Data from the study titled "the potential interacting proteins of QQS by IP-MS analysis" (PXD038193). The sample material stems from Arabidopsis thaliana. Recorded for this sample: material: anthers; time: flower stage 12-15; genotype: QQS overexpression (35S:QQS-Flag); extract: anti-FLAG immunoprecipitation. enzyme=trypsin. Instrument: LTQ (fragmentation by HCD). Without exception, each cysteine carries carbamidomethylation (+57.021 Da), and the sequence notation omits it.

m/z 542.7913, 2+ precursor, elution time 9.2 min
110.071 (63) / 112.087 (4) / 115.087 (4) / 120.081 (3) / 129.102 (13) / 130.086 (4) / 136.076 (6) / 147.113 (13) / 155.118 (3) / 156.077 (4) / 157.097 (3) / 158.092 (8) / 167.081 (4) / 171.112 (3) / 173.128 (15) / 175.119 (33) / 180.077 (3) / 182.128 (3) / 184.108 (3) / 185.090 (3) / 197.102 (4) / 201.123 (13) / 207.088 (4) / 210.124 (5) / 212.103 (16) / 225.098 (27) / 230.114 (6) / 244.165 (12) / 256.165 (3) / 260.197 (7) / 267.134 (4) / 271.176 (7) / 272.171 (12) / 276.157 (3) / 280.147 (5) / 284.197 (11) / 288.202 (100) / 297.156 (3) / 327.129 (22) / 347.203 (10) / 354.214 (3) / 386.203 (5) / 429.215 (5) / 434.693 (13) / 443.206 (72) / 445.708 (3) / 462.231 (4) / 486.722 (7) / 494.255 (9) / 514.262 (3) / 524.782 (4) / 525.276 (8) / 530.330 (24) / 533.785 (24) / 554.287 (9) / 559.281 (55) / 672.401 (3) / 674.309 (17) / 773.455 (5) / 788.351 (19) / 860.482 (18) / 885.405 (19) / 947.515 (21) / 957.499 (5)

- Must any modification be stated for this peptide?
  No reportable modification.

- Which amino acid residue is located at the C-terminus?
  Arginine (R)

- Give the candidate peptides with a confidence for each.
  HSSTITSPVR [0.99]

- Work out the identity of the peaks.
  y(1) (175.119), y(6) (672.401), y(7) (773.455), y(8) (860.482), y(9) (947.515), b(2) (225.098), y(1)-NH3 (158.092), y(3)-NH3 (354.214), b(2)-H2O (207.088), a(2) (197.102), parent-H2O^2+ (533.785), immonium H (110.071), immonium R-NH3 (112.087)

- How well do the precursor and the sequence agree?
  The error is +0.7 ppm, given a calculated m/z of 542.7909.

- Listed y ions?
  y1, y6, y7, y8 and y9.

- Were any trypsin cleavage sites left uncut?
  No missed sites.